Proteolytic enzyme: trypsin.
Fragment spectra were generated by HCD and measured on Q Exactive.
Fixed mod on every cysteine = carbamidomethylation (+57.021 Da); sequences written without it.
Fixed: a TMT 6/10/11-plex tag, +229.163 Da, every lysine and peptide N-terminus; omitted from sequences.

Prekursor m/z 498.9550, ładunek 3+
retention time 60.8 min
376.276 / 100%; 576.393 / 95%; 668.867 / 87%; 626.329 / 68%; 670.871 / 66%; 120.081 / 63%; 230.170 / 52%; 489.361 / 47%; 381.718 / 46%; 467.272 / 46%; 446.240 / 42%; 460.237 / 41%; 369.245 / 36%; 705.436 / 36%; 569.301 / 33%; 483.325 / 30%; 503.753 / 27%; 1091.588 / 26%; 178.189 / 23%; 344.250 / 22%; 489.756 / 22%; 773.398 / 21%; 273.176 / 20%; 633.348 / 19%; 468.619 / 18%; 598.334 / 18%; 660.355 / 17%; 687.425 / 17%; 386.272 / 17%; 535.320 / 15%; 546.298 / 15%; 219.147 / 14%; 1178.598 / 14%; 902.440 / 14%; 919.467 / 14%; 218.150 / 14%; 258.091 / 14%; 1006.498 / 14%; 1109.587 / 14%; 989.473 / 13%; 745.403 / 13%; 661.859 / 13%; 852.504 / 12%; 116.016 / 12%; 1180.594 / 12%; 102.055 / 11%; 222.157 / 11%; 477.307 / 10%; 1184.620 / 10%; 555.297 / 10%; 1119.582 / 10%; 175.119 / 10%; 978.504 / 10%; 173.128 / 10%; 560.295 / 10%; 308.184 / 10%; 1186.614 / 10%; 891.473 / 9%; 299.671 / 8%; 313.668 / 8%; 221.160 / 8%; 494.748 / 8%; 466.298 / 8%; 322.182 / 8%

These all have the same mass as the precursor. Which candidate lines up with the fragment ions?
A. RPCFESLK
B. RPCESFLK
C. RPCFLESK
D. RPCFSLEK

Pick A, RPCFESLK. The matched b and y ions number 16 for A, 12 for B, 10 for C and 10 for D.

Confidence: near certain, 99%
Fragment annotation:
102.055  E immonium
120.081  F immonium
230.170  cleaved tag
258.091  int PC
313.668  b3-NH3 2+
322.182  b3 2+
376.276  y1
386.272  b1
460.237  b5 2+
466.298  b2-NH3
483.325  b2
489.361  y2
494.748  b6-H2O 2+
503.753  b6 2+
546.298  y7-H2O 2+
555.297  y7 2+
560.295  b7 2+
576.393  y3
626.329  b3-NH3
687.425  y4-H2O
705.436  y4
773.398  b4-NH3
852.504  y5
891.473  a5
902.440  b5-NH3
919.467  b5
978.504  a6
989.473  b6-NH3
1006.498  b6
1091.588  a7
1109.587  y7
1119.582  b7